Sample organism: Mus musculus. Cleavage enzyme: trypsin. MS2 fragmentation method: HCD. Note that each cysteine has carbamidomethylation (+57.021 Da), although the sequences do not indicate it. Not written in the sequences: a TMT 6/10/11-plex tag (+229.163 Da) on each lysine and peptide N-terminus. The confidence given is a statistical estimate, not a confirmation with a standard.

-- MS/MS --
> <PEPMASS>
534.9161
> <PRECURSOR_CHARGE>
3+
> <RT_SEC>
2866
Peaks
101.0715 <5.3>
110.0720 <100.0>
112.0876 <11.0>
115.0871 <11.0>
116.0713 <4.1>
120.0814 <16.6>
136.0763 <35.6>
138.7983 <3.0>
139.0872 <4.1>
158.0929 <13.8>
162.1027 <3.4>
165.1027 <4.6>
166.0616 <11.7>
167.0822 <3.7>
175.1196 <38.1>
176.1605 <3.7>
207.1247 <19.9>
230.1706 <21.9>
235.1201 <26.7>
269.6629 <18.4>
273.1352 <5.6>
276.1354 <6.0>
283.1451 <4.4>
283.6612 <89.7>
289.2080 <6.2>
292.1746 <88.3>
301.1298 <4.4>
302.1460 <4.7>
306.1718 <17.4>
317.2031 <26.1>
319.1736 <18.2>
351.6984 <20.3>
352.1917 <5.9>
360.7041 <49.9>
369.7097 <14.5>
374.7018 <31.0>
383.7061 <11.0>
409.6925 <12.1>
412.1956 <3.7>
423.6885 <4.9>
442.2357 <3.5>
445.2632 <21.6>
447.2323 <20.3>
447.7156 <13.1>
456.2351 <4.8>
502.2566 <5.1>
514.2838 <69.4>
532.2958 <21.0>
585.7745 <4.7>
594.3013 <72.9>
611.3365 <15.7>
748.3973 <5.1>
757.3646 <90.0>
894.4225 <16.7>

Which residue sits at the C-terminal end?
R = arginine.

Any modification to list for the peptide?
Yes, list phosphorylation on S3.

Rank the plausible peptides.
  SQS(ph)PHYFQSGR: firm

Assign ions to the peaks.
175.1196 is y1, 319.1736 is y3, 447.2323 is y4, 594.3013 is y5, 757.3646 is y6, 894.4225 is y7, 447.7156 is y7²⁺, 317.2031 is b1, 445.2632 is b2, 423.6885 is b5²⁺, 158.0929 is y1-NH3, 302.1460 is y3-NH3, 514.2838 is b3-H3PO4, 611.3365 is b4-H3PO4, 748.3973 is b5-H3PO4, 374.7018 is b5-H3PO4²⁺, 456.2351 is b6-H3PO4²⁺, 289.2080 is a1, 502.2566 is p-H3PO4³⁺, 207.1247 is int(PH-CO), 235.1201 is int(PH), 273.1352 is int(HY-CO), 276.1354 is int(FQ), 301.1298 is int(HY), 101.0715 is imm. Q, 110.0720 is imm. H, 112.0876 is imm. R-NH3, 120.0814 is imm. F, 136.0763 is imm. Y, 230.1706 is cleaved tag

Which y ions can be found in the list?
y1, y3, y4, y5, y6 and y7.

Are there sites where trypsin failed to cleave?
Zero missed sites.